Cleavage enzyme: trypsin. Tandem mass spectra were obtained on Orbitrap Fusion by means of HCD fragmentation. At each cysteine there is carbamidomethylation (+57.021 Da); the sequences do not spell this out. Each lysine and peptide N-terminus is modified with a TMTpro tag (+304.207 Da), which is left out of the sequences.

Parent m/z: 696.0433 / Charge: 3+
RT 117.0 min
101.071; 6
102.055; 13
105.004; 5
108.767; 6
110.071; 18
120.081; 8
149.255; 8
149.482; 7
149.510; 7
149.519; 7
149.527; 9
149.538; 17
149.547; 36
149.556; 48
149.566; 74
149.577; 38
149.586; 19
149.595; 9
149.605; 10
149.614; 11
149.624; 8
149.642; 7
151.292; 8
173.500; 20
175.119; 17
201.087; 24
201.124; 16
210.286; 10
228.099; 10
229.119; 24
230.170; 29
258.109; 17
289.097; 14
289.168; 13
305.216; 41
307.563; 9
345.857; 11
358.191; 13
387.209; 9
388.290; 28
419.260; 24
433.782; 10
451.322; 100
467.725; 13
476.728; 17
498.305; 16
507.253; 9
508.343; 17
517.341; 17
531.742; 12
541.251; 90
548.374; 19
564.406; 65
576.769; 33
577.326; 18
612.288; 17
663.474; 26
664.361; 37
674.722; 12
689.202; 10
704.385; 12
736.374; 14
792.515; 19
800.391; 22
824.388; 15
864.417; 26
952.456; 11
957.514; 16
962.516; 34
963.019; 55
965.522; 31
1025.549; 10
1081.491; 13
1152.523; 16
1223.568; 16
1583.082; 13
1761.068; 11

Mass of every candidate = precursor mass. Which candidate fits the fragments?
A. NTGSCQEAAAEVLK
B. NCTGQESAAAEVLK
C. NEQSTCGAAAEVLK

Candidate A.

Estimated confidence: 99%
Marked peaks: 101.071 [imm Q], 102.055 [imm E], 305.216 [whole tag], 419.260 [b1], 451.322 [y1], 564.406 [y2], 577.326 [b3], 663.474 [y3], 664.361 [b4], 792.515 [y4], 824.388 [b5], 952.456 [b6], 1081.491 [b7], 1152.523 [b8], 1223.568 [b9]